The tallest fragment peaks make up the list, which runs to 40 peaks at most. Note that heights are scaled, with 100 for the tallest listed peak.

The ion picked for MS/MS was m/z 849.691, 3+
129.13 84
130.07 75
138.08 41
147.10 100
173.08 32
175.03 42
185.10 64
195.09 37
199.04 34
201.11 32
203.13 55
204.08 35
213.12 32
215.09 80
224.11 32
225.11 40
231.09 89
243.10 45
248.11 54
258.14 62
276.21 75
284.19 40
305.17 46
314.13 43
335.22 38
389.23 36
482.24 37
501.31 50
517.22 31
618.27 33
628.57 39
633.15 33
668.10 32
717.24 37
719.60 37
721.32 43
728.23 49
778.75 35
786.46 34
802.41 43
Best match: no peptide assigned

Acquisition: Organism(s): Mus musculus. Spectra from Orbitrap Fusion Lumos. Expect fragment mass errors of up to 0.5 m/z.